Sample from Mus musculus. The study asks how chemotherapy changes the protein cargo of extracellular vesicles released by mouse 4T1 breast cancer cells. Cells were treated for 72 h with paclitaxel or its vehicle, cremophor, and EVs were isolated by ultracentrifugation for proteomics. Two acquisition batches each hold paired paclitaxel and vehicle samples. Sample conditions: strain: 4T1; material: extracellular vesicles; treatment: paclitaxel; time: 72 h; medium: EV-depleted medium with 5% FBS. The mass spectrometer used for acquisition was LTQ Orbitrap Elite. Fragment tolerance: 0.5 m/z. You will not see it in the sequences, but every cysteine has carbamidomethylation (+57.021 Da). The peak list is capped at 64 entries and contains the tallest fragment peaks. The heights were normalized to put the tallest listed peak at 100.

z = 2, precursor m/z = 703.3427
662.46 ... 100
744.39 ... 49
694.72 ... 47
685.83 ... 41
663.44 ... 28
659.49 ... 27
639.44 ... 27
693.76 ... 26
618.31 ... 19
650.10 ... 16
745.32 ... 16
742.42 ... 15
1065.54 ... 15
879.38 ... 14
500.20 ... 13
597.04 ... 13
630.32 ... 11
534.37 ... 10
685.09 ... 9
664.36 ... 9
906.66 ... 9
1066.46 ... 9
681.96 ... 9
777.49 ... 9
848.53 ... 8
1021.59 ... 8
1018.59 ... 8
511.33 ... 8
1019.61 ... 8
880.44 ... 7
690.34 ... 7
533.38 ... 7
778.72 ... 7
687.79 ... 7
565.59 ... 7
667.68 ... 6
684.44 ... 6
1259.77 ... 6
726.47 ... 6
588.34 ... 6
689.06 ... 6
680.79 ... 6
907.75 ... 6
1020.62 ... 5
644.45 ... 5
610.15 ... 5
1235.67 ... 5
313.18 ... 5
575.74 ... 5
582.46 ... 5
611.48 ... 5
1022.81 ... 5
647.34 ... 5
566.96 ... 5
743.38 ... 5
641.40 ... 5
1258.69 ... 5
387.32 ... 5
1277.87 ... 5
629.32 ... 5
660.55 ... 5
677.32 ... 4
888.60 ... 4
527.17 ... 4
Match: (-nh3)-CLKDEDPYVRK, secure, 99%
Modifications: ammonia loss on the N-terminus
Formula: C61H96N16O20S
Theoretical neutral mass: 1404.6708 Da
Share of listed intensity explained: 43%
Ions assigned:
b(4) 500.20
y(8)^2 511.33
b(5) 629.32
b(10)^2 630.32
y(5)-H2O 644.45
y(5) 662.46
y(5) M+1 663.44
precursor-H2O^2 694.72
b(6)-H2O 726.47
b(6) 744.39
b(6) M+1 745.32
y(6) 777.49
y(7)-H2O 888.60
y(7) 906.66
y(7) M+1 907.75
y(8) 1021.59
b(10) 1259.77